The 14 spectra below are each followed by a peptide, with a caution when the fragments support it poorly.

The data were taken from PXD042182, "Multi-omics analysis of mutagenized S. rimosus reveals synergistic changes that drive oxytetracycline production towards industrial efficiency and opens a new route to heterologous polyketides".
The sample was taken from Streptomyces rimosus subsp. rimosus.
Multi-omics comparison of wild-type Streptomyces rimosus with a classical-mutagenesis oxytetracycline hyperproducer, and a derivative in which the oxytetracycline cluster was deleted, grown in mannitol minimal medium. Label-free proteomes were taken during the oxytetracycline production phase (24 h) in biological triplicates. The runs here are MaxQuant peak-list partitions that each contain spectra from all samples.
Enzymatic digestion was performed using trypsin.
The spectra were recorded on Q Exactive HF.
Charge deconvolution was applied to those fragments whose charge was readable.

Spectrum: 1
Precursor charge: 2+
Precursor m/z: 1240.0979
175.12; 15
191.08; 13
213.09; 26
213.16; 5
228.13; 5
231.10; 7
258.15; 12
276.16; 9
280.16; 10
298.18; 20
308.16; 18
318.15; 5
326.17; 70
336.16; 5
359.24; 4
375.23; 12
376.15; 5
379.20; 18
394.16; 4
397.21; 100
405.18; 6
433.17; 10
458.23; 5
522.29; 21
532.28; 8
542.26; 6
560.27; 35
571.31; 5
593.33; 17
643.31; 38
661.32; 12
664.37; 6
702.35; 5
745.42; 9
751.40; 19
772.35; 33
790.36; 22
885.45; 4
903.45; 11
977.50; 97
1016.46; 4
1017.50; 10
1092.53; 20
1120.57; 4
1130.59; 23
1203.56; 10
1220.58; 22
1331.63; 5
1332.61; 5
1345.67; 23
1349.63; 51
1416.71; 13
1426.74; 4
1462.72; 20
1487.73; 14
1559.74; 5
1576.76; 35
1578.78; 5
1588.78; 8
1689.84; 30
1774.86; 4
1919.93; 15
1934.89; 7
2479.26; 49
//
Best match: (+26)-EGIAYTEINIEQDPESAAFVEK
Match probability: 90%
Precursor mass error: +0.4 ppm
Bond coverage: 18 of 21
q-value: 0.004
Protein: Glutaredoxin (SRIMR7_13580, A0ABY3Z0S8)
What each peak is: 213.09 -> b2 | 228.13 -> int. IN | 231.10 -> int. TE | 258.15 -> y2-H2O | 276.16 -> y2 | 298.18 -> a3 | 308.16 -> b3-H2O | 318.15 -> int. AYT-H2O | 326.17 -> b3 | 336.16 -> int. AYT | 375.23 -> y3 | 376.15 -> int. YTE-H2O | 379.20 -> b4-H2O | 394.16 -> int. YTE | 397.21 -> b4 | 522.29 -> y4 | 532.28 -> a5 | 542.26 -> b5-H2O | 560.27 -> b5 | 593.33 -> y5 | 643.31 -> b6-H2O | 661.32 -> b6 | 664.37 -> y6 | 751.40 -> y7 | 772.35 -> b7-H2O | 790.36 -> b7 | 903.45 -> b8 | 977.50 -> y9 | 1017.50 -> b9 | 1092.53 -> y10 | 1130.59 -> b10 | 1203.56 -> y11-NH3 | 1220.58 -> y11 | 1349.63 -> y12 | 1462.72 -> y13 | 1559.74 -> y14-NH3 | 1576.76 -> y14 | 1689.84 -> y15 | 1919.93 -> y17

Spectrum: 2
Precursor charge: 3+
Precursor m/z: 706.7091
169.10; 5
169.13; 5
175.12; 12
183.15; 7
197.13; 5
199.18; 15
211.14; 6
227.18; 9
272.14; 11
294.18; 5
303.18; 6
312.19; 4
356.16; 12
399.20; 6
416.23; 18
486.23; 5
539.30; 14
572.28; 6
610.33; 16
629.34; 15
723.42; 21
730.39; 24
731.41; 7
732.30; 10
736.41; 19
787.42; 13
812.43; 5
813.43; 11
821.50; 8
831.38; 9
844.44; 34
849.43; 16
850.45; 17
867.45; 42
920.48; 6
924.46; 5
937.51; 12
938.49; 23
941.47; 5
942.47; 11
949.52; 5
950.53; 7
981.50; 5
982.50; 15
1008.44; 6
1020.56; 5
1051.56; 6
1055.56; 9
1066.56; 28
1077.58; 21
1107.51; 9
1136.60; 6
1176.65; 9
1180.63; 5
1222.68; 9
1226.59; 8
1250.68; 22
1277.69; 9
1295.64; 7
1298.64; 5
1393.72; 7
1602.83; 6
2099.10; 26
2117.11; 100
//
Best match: RDPAVALVDELAHTNVPGSR isolated at M+1
Match probability: 99%
Bond coverage: 14 of 19
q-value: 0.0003
Protein: histidine kinase (kdpD2, A0ABY3YWL3)
What each peak is: 175.12 -> y1 | 272.14 -> b2 | 399.20 -> y4-NH3 | 416.23 -> y4 | 539.30 -> b5 | 610.33 -> b6 | 629.34 -> y6 | 723.42 -> b7 | 730.39 -> y7 | 849.43 -> y8-H2O | 867.45 -> y8 | 920.48 -> b9-NH3 | 937.51 -> b9 | 938.49 -> y9 | 1051.56 -> y10 | 1066.56 -> b10 | 1222.68 -> a12 | 1250.68 -> b12 | 1295.64 -> y12 | 1602.83 -> b15 | 2117.11 -> precursor

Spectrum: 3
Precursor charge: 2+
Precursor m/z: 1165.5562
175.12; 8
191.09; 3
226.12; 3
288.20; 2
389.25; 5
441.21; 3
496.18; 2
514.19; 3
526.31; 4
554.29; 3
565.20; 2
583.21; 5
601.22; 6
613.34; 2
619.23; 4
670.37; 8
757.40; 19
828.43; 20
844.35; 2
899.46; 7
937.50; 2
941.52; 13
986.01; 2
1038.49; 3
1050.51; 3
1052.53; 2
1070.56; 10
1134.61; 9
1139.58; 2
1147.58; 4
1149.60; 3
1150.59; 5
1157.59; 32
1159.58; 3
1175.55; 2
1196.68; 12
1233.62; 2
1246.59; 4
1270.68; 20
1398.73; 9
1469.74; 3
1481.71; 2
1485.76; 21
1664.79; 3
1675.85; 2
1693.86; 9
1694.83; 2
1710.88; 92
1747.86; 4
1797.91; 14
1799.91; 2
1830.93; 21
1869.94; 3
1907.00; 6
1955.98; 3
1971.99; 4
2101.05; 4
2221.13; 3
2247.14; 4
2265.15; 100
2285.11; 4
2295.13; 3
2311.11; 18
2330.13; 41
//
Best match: GGDGSSASPQSQLSELASGSHTLR isolated at M+1
Match probability: 99%
Bond coverage: 18 of 23
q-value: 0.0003
Protein: Outer membrane lipoprotein carrier protein LolA (SRIMR7_22025, A0ABY3Z3D8)
What each peak is: 175.12 -> y1 | 226.12 -> int. PQ | 288.20 -> y2 | 389.25 -> y3 | 441.21 -> int. PQSQ | 514.19 -> b7-H2O | 526.31 -> y4 | 554.29 -> int. PQSQL | 601.22 -> b8-H2O | 613.34 -> y5 | 619.23 -> b8 | 670.37 -> y6 | 757.40 -> y7 | 828.43 -> y8 | 844.35 -> b10 | 899.46 -> y17(2+) | 941.52 -> y9 | 1050.51 -> y21(2+) | 1070.56 -> y10 | 1139.58 -> y11-H2O | 1157.59 -> y11 | 1270.68 -> y12 | 1398.73 -> y13 | 1485.76 -> y14 | 1693.86 -> y16-NH3 | 1710.88 -> y16 | 1797.91 -> y17 | 1955.98 -> y19

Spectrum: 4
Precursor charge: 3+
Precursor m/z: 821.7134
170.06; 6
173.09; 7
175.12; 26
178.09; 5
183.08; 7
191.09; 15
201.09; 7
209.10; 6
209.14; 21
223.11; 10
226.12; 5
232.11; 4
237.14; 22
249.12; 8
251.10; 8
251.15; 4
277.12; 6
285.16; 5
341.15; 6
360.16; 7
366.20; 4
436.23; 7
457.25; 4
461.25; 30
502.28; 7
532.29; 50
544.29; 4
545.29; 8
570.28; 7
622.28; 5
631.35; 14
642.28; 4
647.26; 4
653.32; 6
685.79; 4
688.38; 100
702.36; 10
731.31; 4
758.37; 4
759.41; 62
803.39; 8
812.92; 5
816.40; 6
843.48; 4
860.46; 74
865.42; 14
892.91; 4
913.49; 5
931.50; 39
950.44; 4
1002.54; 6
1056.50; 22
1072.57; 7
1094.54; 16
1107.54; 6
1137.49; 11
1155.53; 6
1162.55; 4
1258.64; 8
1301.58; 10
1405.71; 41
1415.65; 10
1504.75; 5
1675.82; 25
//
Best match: YSN(deam)TVLHSGPEDC(cam)AATAGVAGAGTR
Match probability: 95%
Precursor mass error: +2.1 ppm
Bond coverage: 13 of 24
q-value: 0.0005
Protein: Acetolactate synthase (ilvB2, A0ABY3YXL5)
What each peak is: 173.09 -> int. AT | 175.12 -> y1 | 223.11 -> a2 | 251.10 -> b2 | 251.15 -> int. LH | 285.16 -> int. GVAG | 457.25 -> y11-H2O(2+) | 461.25 -> y5 | 532.29 -> y6 | 631.35 -> y7 | 642.28 -> b12-H2O(2+) | 688.38 -> y8 | 731.31 -> b13(2+) | 759.41 -> y9 | 816.40 -> b7 | 860.46 -> y10 | 892.91 -> y19(2+) | 913.49 -> y11-H2O | 931.50 -> y11 | 1002.54 -> y12 | 1162.55 -> y13 | 1301.58 -> b12

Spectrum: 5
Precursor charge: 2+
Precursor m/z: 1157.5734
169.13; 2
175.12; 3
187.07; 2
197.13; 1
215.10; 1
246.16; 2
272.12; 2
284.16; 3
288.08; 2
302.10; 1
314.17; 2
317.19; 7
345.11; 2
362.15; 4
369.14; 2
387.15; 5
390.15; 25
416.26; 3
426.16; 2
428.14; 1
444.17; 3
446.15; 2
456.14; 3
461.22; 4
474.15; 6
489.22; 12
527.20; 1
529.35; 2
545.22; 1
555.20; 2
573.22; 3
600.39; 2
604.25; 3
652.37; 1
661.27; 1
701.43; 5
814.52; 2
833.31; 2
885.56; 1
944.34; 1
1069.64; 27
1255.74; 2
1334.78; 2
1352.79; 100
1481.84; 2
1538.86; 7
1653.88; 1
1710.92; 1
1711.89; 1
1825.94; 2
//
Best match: C(pyrocam)FVVDGDGEPVSPSAITALVAAR
Match probability: 70%
Alternative assignments: none of these, probability 30%
What each peak is: 169.13 -> int. PV-CO | 175.12 -> y1 | 187.07 -> int. GE | 197.13 -> int. PV | 215.10 -> int. VD | 246.16 -> y2 | 272.12 -> int. VDG | 284.16 -> int. PVS | 288.08 -> int. DGD | 302.10 -> int. DGE | 314.17 -> int. VVD | 317.19 -> y3 | 345.11 -> int. DGDG | 362.15 -> a3 | 387.15 -> int. VDGD | 390.15 -> b3 | 416.26 -> y4 | 461.22 -> a4 | 489.22 -> b4 | 529.35 -> y5 | 600.39 -> y6 | 604.25 -> b5 | 661.27 -> b6 | 701.43 -> y7 | 814.52 -> y8 | 833.31 -> b8 | 885.56 -> y9 | 944.34 -> b9-H2O | 1069.64 -> y11 | 1255.74 -> y13 | 1334.78 -> y14-H2O | 1352.79 -> y14 | 1481.84 -> y15 | 1538.86 -> y16 | 1653.88 -> y17 | 1710.92 -> y18 | 1825.94 -> y19

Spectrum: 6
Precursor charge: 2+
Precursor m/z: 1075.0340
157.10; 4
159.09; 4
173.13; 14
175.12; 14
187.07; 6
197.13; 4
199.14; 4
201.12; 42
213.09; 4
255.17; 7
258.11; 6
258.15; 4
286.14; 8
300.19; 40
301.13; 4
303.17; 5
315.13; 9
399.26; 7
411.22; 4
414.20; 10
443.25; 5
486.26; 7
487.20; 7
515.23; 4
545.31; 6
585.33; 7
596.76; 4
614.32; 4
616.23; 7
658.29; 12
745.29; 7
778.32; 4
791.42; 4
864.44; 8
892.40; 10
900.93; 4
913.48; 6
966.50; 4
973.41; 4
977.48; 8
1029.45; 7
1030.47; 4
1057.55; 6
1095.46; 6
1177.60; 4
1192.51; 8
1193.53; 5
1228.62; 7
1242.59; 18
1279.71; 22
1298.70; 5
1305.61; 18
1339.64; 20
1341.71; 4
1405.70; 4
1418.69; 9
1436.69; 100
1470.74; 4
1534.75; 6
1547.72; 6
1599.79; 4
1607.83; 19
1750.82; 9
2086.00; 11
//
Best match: SLVVGEQPPGYGADAYHYIL
Match probability: 90%
Precursor mass error: +0.3 ppm
Bond coverage: 8 of 19
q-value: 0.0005
Protein: Malyl-CoA lyase (mcl1, A0ABY3Z085)
What each peak is: 157.10 -> int. VG | 173.13 -> a2 | 187.07 -> int. GE | 199.14 -> int. VV | 201.12 -> b2 | 258.11 -> int. EQ | 286.14 -> int. VGE | 300.19 -> b3 | 301.13 -> int. YH | 315.13 -> int. GEQ | 399.26 -> b4 | 414.20 -> int. VGEQ | 487.20 -> int. DAYH | 545.31 -> y4 | 585.33 -> b6 | 1242.59 -> y11 | 1339.64 -> y12 | 1418.69 -> y13-H2O | 1436.69 -> y13 | 1547.72 -> y14-NH3 | 1750.82 -> y16

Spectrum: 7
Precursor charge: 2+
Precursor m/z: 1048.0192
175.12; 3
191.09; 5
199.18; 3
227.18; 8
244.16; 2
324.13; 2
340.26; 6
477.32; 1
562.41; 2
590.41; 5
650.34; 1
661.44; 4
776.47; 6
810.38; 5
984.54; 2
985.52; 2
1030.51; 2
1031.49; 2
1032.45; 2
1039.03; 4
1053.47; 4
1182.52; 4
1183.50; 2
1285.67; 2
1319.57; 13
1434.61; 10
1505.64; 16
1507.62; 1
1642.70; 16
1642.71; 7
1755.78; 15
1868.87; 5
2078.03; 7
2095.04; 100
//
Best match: LLILHADHEQN(deam)C(cam)STSTVR
Match probability: 90%
Alternative assignments: LLILHADHEQ(deam)NC(cam)STSTVR, probability 10%
Precursor mass error: +3.6 ppm
Bond coverage: 11 of 17
Protein: Citrate synthase (gltA2, A0ABY3Z882)
What each peak is (top candidate): 175.12 -> y1 | 199.18 -> a2 | 227.18 -> b2 | 324.13 -> int. HAD | 340.26 -> b3 | 477.32 -> int. LILH | 562.41 -> a5 | 590.41 -> b5 | 650.34 -> y6 | 661.44 -> b6 | 776.47 -> b7 | 810.38 -> y7 | 1039.03 -> precursor-H2O(2+) | 1053.47 -> y9 | 1182.52 -> y10 | 1285.67 -> b11 | 1319.57 -> y11 | 1434.61 -> y12 | 1505.64 -> y13 | 1642.70 -> y14 | 1755.78 -> y15 | 1868.87 -> y16 | 2095.04 -> precursor

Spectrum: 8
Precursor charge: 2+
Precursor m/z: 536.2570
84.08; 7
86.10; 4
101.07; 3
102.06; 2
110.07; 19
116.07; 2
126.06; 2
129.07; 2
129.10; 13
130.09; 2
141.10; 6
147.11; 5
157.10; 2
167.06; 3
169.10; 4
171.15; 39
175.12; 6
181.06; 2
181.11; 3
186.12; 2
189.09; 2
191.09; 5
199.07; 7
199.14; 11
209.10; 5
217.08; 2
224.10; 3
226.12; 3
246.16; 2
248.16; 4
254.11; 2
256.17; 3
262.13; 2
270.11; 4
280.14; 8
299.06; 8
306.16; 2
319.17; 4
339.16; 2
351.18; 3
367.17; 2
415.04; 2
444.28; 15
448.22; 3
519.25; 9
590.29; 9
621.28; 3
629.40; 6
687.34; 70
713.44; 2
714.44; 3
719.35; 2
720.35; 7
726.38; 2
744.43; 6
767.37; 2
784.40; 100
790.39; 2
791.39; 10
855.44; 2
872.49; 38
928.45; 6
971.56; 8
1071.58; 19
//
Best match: ESAPPAAESGR
Match probability: 99%
Precursor mass error: +0.2 ppm
Bond coverage: 8 of 10
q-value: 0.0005
Protein: Cell division protein SepF (sepF2, A0ABY3Z9D7)
What each peak is: 102.06 -> a1 | 141.10 -> int. AP-CO | 169.10 -> int. AP | 175.12 -> y1 | 189.09 -> a2 | 199.07 -> b2-H2O | 217.08 -> b2 | 270.11 -> b3-H2O | 319.17 -> y3 | 367.17 -> b4-H2O | 448.22 -> y4 | 519.25 -> y5 | 590.29 -> y6 | 687.34 -> y7 | 767.37 -> y8-NH3 | 784.40 -> y8 | 855.44 -> y9

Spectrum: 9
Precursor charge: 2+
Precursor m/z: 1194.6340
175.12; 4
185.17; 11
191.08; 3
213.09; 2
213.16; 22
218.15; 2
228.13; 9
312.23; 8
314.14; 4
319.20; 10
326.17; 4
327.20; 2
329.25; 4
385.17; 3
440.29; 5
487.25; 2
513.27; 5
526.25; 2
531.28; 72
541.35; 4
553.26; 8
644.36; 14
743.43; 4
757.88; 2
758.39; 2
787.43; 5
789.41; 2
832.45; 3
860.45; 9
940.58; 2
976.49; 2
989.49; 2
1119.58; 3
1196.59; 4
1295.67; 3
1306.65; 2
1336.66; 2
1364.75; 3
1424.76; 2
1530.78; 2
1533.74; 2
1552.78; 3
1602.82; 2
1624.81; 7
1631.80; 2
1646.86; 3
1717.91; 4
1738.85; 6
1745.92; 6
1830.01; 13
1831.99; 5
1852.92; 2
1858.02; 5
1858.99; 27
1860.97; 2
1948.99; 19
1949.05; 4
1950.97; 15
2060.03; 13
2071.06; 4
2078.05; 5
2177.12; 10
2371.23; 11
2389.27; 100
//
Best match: IVVQPLDAEQTTASGLVIPDTAK with a sodium ion in place of a proton (+21.982 Da); the site is not settled
Match probability: 90%
Protein: Co-chaperonin GroES (groS1, A0ABY3Z3U8)
What each peak is: 185.17 -> a2 | 213.16 -> b2 | 218.15 -> y2 | 312.23 -> b3 | 314.14 -> int. PDT | 319.20 -> y3 | 326.17 -> int. IPD | 327.20 -> int. VVQ | 385.17 -> int. PDTA | 440.29 -> b4 | 513.27 -> y5-H2O | 531.28 -> y5 | 644.36 -> y6 | 743.43 -> y7 | 787.43 -> b7 | 1738.85 -> y17 | 1948.99 -> y19 | 2060.03 -> y20-NH3

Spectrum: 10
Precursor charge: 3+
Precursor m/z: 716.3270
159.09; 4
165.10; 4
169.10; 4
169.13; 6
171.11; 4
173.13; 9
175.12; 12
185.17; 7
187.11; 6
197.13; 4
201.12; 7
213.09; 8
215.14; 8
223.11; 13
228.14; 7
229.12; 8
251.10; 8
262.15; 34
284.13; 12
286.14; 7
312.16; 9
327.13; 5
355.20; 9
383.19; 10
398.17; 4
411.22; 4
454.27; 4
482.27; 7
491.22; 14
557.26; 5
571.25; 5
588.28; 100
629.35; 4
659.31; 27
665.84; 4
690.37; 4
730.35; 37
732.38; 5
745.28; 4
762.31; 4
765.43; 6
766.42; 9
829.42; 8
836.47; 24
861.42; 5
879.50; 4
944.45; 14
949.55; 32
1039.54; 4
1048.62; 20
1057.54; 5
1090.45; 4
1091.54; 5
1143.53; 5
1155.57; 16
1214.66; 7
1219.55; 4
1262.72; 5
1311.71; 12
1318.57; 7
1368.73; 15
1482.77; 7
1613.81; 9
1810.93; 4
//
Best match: SYFSNYGN(deam)GVIDVAAPGGDSR
Match probability: 90%
Precursor mass error: -0.5 ppm
Bond coverage: 12 of 20
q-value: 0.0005
Protein: Thermophilic serine proteinase (SRIMR7_31970, A0ABY3Z8Z8)
What each peak is: 169.10 -> int. AP | 171.11 -> int. VA | 175.12 -> y1 | 201.12 -> int. ID-CO | 223.11 -> a2 | 229.12 -> int. ID | 251.10 -> b2 | 262.15 -> y2 | 286.14 -> int. DVA | 327.13 -> int. PGGD | 398.17 -> b3 | 491.22 -> y5 | 571.25 -> y6-NH3 | 588.28 -> y6 | 659.31 -> y7 | 730.35 -> y8 | 745.28 -> b6-NH3 | 762.31 -> b6 | 829.42 -> y9 | 944.45 -> y10 | 1057.54 -> y11 | 1090.45 -> b10 | 1318.57 -> b12

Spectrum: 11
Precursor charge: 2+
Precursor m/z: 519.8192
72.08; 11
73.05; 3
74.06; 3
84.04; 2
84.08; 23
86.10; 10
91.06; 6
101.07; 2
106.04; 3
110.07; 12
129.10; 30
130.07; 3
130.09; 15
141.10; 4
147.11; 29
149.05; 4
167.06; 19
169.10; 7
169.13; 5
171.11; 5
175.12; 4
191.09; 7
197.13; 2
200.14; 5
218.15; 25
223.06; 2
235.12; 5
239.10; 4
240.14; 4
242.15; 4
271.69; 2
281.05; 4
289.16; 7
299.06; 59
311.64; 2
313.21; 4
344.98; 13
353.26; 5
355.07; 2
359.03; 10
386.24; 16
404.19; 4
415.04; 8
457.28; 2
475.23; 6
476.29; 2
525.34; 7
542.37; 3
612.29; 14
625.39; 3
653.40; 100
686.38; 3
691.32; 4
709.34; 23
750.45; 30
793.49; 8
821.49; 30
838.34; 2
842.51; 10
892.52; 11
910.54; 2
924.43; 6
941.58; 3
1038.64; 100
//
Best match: none found

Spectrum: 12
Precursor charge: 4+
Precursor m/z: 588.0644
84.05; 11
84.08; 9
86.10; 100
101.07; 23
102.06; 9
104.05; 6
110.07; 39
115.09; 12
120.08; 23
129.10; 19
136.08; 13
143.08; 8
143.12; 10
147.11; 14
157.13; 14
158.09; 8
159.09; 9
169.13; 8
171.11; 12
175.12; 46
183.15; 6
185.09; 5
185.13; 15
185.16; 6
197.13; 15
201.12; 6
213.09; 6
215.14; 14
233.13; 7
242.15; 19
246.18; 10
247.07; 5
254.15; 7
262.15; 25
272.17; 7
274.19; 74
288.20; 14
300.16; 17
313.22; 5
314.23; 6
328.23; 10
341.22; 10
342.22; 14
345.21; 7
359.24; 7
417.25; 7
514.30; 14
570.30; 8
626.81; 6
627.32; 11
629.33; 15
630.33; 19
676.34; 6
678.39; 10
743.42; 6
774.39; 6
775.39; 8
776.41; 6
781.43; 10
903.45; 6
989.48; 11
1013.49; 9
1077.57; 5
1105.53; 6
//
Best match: NAAAHLRPGGC(cam)FVVEVGVPELR isolated at M+1
Match probability: 90%
Bond coverage: 7 of 21
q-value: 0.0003
Protein: Cypemycin methyltransferase (cypM1, A0ABY3YRY2)
What each peak is: 84.05 -> imm. E-H2O | 86.10 -> imm. L/I | 102.06 -> imm. E | 110.07 -> imm. H | 120.08 -> imm. F | 158.09 -> a2 | 175.12 -> y1 | 288.20 -> y2 | 417.25 -> y3 | 514.30 -> y4 | 626.81 -> b12(2+) | 676.34 -> b13(2+) | 1105.53 -> b11

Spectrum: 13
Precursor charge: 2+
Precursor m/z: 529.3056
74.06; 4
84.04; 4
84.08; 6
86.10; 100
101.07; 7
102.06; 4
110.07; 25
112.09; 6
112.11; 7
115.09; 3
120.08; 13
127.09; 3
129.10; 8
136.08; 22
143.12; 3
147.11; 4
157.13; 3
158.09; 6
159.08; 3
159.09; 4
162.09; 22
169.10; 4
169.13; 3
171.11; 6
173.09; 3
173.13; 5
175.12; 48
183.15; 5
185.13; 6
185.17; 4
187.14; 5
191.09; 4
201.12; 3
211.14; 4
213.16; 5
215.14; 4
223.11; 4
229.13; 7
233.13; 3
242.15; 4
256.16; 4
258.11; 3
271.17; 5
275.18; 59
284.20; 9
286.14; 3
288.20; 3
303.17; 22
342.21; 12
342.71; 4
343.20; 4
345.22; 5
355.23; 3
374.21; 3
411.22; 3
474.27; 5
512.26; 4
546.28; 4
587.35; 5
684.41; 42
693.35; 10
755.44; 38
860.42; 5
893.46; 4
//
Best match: (+26)-LYAPLEAVR
Match probability: 75%
Alternative assignments: none of these, probability 25%
What each peak is: 84.04 -> imm. E-H2O | 86.10 -> imm. L/I | 102.06 -> imm. E | 112.09 -> imm. R-NH3 | 112.11 -> a1 | 136.08 -> imm. Y | 143.12 -> int. AV-CO | 158.09 -> y1-NH3 | 169.10 -> int. AP | 171.11 -> int. AV | 175.12 -> y1 | 183.15 -> int. PL-CO | 211.14 -> int. PL | 275.18 -> a2 | 303.17 -> b2 | 342.71 -> y6(2+) | 345.22 -> y3 | 374.21 -> b3 | 411.22 -> int. APLE | 474.27 -> y4 | 587.35 -> y5 | 684.41 -> y6 | 755.44 -> y7

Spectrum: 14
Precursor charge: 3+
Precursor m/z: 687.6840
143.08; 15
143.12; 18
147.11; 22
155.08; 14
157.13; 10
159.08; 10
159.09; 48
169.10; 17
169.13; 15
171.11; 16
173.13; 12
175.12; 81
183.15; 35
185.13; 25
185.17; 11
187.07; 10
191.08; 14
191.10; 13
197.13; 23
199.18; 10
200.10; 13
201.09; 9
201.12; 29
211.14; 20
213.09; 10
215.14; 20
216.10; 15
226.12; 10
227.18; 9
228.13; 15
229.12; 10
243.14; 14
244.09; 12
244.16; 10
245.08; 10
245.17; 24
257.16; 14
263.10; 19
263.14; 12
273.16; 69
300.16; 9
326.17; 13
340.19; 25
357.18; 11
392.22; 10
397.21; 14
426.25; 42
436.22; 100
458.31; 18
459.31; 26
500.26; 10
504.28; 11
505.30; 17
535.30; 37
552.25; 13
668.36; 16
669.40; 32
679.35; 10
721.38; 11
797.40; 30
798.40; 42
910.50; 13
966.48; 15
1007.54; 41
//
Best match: (+26)-VFYVWFDAPIEYIGSTK
Match probability: 90%
Precursor mass error: +0.3 ppm
Bond coverage: 11 of 16
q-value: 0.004
Protein: Methionine--tRNA ligase (metG, A0ABY3Z3T8)
What each peak is: 147.11 -> y1 | 159.09 -> imm. W | 245.17 -> a2 | 273.16 -> b2 | 326.17 -> y6-NH3(2+) | 340.19 -> int. PIE | 392.22 -> y4 | 397.21 -> int. DAPI | 436.22 -> b3 | 504.28 -> y9(2+) | 505.30 -> y5 | 535.30 -> b4 | 668.36 -> y6 | 721.38 -> b5 | 797.40 -> y7 | 910.50 -> y8 | 1007.54 -> y9